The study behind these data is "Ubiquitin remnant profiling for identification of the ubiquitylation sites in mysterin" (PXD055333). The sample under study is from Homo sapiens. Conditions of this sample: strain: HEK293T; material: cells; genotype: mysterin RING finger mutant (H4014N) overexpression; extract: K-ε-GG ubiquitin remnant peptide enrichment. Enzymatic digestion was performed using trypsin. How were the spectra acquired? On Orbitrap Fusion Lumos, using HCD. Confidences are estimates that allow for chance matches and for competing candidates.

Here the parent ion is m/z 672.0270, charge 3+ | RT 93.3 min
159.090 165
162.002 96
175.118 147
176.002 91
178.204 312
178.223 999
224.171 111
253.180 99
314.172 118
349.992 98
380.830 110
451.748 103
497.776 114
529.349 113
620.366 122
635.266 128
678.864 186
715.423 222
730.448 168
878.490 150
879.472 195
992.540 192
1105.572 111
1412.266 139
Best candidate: GSITLWHNLNYWQLLR (prob. 90%)
PTMs: none | Precursor error: +0.4 ppm | Backbone bonds with an ion: 6 of 15 | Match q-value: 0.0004 | Organism: Homo sapiens | Order taken from the database: G1-W6, H7-L9, Q13-L15
Peak annotations: [(175.118, "y1"), (529.349, "y4"), (715.423, "y5"), (878.490, "y6"), (992.540, "y7"), (678.864, "y10++"), (159.090, "W immonium")]